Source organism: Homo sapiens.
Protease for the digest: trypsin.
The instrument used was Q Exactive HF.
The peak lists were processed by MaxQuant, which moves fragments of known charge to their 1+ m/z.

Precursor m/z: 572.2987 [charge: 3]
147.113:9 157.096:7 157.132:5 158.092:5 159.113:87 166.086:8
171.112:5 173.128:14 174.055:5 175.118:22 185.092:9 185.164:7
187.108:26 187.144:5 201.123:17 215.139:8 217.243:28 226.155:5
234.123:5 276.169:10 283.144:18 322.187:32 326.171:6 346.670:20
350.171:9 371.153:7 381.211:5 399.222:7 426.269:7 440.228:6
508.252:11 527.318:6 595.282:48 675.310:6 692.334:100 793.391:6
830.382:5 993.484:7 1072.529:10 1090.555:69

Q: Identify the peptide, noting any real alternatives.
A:
  SVYFKPSLTPSGEFR - very strong, 99%

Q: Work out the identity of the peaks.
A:
175.118: y1
322.187: y2
508.252: y4
595.282: y5
692.334: y6
346.670: y6++
1090.555: y10
187.108: b2
350.171: b3
158.092: y1-NH3
675.310: y6-NH3
159.113: a2
157.096: int PS-CO
173.128: int SL-CO
185.092: int PS
187.144: int LT-CO
201.123: int SL
215.139: int LT
226.155: int KP
276.169: int FK
371.153: int PSGE
399.222: int PSLT
426.269: int KPSL

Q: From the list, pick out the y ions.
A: y1, y2, y4, y5, y6 and y10.

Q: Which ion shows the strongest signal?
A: That's y6 at m/z 692.334, in other words the last 6 residues (PSGEFR), charge 1+.

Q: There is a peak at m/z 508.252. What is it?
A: The ion at m/z 508.252 is y4, corresponding to the last 4 residues (GEFR), charge 1+.